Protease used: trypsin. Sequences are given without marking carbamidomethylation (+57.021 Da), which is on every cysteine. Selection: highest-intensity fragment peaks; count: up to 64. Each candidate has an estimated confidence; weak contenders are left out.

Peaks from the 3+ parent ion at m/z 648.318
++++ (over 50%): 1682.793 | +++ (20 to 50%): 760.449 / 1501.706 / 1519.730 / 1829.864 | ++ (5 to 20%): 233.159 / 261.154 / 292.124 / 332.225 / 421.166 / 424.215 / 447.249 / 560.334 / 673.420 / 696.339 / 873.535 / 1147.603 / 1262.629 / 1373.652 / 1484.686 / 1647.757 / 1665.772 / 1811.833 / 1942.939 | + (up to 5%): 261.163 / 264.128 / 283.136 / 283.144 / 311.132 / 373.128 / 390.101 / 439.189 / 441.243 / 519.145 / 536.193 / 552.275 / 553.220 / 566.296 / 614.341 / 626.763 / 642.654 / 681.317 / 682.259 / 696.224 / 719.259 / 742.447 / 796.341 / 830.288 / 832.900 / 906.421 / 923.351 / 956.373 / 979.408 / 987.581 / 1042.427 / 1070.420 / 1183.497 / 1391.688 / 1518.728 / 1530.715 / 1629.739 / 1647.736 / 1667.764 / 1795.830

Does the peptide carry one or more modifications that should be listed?
Nope.

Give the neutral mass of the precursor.
A neutral mass of 1941.932 Da follows from (m/z − 1.00728) × 3.

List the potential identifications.
#1 IFYQEDCNLSLLDGKK: secure, 99%

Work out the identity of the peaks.
233.159: a2, 261.154: b2, 332.225: y3, 390.101: internal DCN, 421.166: internal YQE, 424.215: b3, 447.249: y4, 519.145: internal EDCN, 536.193: internal YQED, 552.275: b4, 560.334: y5, 642.654: precursor-NH3+++, 673.420: y6, 681.317: b5, 696.339: y12++, 742.447: y7-H2O, 760.449: y7, 796.341: b6, 832.900: y14-H2O++, 873.535: y8, 906.421: y15-H2O++, 956.373: b7, 987.581: y9, 1042.427: a8, 1070.420: b8, 1147.603: y10, 1183.497: b9, 1262.629: y11, 1373.652: y12-H2O, 1391.688: y12, 1501.706: y13-H2O, 1519.730: y13, 1665.772: y14-NH3, 1682.793: y14, 1811.833: y15-H2O, 1829.864: y15, 1942.939: precursor

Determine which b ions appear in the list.
b2, b3, b4, b5, b6, b7, b8 and b9.

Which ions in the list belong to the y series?
y3, y4, y5, y6, y7, y8, y9, y10, y11, y12, y13, y14 and y15.